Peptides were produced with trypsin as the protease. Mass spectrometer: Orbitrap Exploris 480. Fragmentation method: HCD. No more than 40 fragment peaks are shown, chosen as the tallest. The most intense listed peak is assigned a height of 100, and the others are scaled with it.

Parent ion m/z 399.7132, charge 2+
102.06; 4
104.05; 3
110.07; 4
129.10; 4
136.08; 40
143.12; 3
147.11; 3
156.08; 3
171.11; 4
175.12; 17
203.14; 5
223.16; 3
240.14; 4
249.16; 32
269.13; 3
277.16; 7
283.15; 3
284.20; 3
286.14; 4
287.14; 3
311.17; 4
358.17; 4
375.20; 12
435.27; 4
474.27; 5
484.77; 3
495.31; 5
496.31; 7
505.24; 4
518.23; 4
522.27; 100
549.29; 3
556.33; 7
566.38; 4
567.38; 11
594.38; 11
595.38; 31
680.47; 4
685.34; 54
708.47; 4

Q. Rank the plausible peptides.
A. LYFGGNK
How sure: 0.95

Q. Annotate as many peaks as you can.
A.
129.10  y(1)-H2O
136.08  Y immonium
147.11  y(1)
249.16  a(2)
277.16  b(2)
358.17  y(4)-NH3
375.20  y(4)
505.24  y(5)-NH3
522.27  y(5)
685.34  y(6)

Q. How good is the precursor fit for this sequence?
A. Theoretical m/z = 399.7109, thus error = +5.8 ppm.

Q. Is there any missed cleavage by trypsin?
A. The peptide contains none.

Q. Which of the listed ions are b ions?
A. b2.

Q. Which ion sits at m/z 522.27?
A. m/z 522.27: y(5), the last 5 residues (FGGNK), charge 1+.